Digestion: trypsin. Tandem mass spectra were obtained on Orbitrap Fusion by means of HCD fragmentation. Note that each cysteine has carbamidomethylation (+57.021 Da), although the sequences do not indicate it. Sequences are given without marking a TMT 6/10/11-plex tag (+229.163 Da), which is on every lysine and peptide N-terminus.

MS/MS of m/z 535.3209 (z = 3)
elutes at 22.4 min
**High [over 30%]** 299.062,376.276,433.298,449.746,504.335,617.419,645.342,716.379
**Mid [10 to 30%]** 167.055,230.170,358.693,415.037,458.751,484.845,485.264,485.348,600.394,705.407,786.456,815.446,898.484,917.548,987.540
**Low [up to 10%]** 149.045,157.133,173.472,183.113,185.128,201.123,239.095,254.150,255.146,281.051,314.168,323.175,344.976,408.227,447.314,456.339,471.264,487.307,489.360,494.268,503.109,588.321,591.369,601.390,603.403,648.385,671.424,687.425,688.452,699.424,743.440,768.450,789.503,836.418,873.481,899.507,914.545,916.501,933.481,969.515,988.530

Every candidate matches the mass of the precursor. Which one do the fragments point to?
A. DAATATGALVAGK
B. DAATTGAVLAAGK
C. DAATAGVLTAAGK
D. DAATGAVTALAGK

D, DAATGAVTALAGK. b and y ions that find a matching peak: 5 for A, 6 for B, 7 for C and 12 for D.

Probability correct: 99%
Identified fragments: 376.276 -> y1, 433.298 -> y2, 504.335 -> y3, 617.419 -> y4, 688.452 -> y5, 789.503 -> y6, 588.321 -> b4, 645.342 -> b5, 716.379 -> b6, 815.446 -> b7, 916.501 -> b8, 987.540 -> b9, 487.307 -> y3-NH3, 600.394 -> y4-NH3, 671.424 -> y5-NH3, 898.484 -> b8-H2O, 969.515 -> b9-H2O, 157.133 -> internal-AL-CO, 183.113 -> internal-VT-H2O, 185.128 -> internal-AL, 201.123 -> internal-VT, 230.170 -> tag ion